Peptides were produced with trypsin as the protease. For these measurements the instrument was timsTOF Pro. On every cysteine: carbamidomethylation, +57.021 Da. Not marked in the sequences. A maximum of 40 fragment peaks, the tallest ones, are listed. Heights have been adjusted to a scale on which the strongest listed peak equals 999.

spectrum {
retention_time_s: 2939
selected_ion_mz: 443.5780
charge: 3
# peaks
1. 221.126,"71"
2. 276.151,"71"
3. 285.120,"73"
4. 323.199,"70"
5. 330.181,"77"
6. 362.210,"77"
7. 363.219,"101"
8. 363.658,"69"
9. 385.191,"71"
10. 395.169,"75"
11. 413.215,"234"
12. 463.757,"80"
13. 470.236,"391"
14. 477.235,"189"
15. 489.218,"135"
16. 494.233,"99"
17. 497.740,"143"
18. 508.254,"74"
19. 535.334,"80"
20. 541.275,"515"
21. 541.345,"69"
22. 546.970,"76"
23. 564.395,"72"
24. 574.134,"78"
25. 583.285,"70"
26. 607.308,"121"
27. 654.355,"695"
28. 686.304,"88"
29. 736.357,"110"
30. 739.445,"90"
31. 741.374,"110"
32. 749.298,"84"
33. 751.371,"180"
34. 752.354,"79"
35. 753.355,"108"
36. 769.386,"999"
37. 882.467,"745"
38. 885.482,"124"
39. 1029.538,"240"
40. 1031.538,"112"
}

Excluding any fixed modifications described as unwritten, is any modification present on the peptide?
None.

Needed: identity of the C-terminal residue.
K, that is, lysine.

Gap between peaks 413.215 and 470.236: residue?
Delta = 57.021; match: glycine (G) (residue mass 57.021).

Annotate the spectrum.
y7 (769.39), y8 (882.47), y6 (654.36), y5 (541.28), y4 (470.24), y9 (1029.54), y3 (413.22), int(TFID) (477.24), y7-18 (751.37), y7-17 (752.35), int(TFI) (362.21), int(AGHE) (395.17), y2 (276.15), y7^2 (385.19)

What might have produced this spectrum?
VVTFIDLAGHEK (prob. 99%)